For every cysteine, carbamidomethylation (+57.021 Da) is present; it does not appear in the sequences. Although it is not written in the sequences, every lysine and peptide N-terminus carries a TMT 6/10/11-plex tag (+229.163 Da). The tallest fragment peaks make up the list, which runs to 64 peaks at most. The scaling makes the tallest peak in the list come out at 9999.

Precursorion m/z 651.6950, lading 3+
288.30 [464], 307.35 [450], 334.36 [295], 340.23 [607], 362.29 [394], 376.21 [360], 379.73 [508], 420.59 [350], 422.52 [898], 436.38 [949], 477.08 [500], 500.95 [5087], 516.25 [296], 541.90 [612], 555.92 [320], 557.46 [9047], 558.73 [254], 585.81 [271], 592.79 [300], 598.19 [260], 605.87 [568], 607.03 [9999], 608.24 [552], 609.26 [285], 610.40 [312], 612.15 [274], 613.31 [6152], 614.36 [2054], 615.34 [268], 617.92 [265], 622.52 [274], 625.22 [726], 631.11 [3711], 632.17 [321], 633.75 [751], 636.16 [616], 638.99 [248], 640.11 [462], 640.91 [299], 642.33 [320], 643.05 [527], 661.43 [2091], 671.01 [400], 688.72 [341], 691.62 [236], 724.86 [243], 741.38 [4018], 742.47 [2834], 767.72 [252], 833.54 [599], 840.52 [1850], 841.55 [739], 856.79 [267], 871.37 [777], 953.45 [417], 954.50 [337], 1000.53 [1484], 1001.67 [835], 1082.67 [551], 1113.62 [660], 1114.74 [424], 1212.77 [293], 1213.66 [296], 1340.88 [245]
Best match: VN[Deamidated]GCPIELVQPEVLR
Reliability: 95%
Modifications: deamidation on N2 | Chemical formula: C83[13C]4H146N21[15N]O26S | Theoretical neutral mass: 1952.0604 Da | Precursor error: +1.4 ppm | Bond coverage: 8 of 14 | Taxon: Paratrimastix pyriformis | Order not fixed by the main ion series: V1-C4, P5-I6, E12-V13, L14-R15
Matched peaks:
y2+	288.30
b6++	436.38
b7++	500.95
y4+	516.25
y9++	541.90
b8++	557.46
b9++	607.03
y5+	613.31
y5+ 13C	614.36
b4+	661.43
b10++	671.01
y6+	741.38
b13++	833.54
y7+	840.52
y7+ 13C	841.55
b6+	871.37
b7+	1000.53
b7+ 13C	1001.67
y9+	1082.67
b8+	1113.62
b8+ 13C	1114.74
b9+	1212.77

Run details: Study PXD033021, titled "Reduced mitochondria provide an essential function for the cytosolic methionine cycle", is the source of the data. The sample originates from Paratrimastix pyriformis. Sample conditions: material: cells; tmt channels: differential centrifugation subcellular fractions (LOPIT). The sample was digested using trypsin. Setup: Orbitrap Fusion, CID. Fragments were measured at unit resolution, so match them within 0.5 m/z.